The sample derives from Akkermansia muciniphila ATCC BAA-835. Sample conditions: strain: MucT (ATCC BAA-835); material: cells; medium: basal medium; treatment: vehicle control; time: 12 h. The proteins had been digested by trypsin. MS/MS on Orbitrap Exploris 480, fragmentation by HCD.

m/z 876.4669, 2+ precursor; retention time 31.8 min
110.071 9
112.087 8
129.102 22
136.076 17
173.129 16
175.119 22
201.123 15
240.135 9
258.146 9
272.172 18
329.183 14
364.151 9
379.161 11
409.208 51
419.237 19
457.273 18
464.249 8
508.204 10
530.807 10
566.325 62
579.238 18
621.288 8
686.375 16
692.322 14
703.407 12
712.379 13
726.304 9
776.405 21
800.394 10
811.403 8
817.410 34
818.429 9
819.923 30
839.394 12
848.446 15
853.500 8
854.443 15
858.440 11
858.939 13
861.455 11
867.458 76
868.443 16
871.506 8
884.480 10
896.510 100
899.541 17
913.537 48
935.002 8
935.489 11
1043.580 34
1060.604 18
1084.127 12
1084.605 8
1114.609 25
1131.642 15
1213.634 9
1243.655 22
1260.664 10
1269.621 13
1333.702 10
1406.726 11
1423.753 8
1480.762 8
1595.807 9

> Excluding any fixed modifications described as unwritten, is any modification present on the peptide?
The answer is no.

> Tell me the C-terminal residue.
R (arginine).

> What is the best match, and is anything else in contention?
ISGAYEAFPIGARFPR
Posterior probability: 99%

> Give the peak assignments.
  112.087 Imm-R-17
  136.076 Imm-Y
  173.129 a2
  175.119 y1
  201.123 b2
  240.135 b3-18
  258.146 b3
  272.172 y2
  329.183 b4
  364.151 AYE internal
  379.161 SGAY internal
  419.237 y3
  457.273 y8^2
  530.807 y9^2
  566.325 y10^2
  621.288 b6
  686.375 y6-17
  692.322 b7
  703.407 y6
  712.379 y12^2
  776.405 y14^2
  811.403 y15-17^2
  819.923 y15^2
  839.394 b8
  867.458 prec-18^2
  896.510 y8-17
  913.537 y8
  1043.580 y9-17
  1060.604 y9
  1114.609 y10-17
  1131.642 y10
  1243.655 y11-17
  1333.702 b13
  1406.726 y12-17
  1423.753 y12
  1480.762 b14

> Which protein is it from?
Phospholipid/glycerol acyltransferase (Amuc_0595, B2UPF5), residues 144 to 159.

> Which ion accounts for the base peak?
The peak at m/z 896.510 is the ion y8-17, which here means the last 8 residues (PIGARFPR), charge 1+ after loss of ammonia.

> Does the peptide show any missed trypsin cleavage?
The sequence shows 1: after R13.